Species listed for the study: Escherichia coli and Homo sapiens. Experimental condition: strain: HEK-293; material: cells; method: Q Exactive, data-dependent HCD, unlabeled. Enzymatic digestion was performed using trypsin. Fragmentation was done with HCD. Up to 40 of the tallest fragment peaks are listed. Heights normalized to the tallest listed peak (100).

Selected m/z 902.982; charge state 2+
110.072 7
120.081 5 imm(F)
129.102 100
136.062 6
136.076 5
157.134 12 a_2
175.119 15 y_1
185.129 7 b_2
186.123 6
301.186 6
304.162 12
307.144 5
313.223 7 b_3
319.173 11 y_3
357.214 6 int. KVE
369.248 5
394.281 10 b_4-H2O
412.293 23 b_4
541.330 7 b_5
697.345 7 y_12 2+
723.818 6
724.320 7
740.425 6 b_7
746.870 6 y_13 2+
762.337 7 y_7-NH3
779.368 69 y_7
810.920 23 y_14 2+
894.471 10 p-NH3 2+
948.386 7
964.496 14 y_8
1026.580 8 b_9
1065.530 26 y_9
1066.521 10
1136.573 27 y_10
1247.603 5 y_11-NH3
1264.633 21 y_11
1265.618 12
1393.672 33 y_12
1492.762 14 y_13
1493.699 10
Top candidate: AIKVEQATK[Carbamidomethyl]PSFESGR
P(correct): 90%
PTMs: carbamidomethylation on K9
Elemental formula: C78H129N23O26
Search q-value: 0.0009
Protein: RNA-binding motif protein, X chromosome (RBMX, P38159)
Location: 78-93
Observed mass: 1803.949 Da
Residues whose order the peaks leave open: A1-I2, P10-E13, S14-G15